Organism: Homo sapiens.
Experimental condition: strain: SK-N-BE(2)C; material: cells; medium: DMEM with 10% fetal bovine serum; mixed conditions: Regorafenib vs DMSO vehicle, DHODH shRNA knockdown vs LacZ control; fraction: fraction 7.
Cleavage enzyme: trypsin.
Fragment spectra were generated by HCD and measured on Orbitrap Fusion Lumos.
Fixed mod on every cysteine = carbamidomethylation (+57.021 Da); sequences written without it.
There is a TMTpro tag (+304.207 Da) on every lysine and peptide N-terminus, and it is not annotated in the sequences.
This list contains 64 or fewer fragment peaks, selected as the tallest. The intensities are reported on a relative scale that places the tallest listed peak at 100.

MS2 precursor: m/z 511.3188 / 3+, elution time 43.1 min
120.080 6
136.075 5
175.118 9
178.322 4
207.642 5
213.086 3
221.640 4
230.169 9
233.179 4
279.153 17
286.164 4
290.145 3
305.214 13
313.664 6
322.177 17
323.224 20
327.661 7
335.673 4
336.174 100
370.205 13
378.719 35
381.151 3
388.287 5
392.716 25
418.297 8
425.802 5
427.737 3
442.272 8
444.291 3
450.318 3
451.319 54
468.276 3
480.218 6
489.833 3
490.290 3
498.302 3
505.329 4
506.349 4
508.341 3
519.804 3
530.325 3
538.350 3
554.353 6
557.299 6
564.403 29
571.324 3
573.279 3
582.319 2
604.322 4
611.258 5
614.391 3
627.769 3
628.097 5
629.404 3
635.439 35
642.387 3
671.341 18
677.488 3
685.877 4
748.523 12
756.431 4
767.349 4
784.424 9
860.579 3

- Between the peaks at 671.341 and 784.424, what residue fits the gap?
  The gap equals 113.083 and corresponds to leucine or isoleucine (L/I), which has a residue mass of 113.084.

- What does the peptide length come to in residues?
  The peptide has 8 residues.

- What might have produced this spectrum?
  #1 HDNIIAIK (0.99)

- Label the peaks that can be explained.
  b3++ at 336.174 | y1 at 451.319 | y3 at 635.439 | y2 at 564.403 | b4++ at 392.716 | b3 at 671.341 | b2++ at 279.153 | intact tag at 305.214 | y4 at 748.523 | b4 at 784.424 | b1 at 442.272 | b3-NH3++ at 327.661 | b2 at 557.299 | b1++ at 221.640 | a4 at 756.431

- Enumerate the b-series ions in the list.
  b1, b2, b3 and b4.

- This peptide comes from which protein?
  Mitogen-activated protein kinase 7 (MAPK7, Q13164), residues 111 to 118.

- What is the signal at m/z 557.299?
  Peak at m/z 557.299, assigned b2: the first 2 residues (HD), charge 1+.

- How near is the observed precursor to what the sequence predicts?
  From the calculated m/z, 511.3199, an error of -2.2 ppm follows.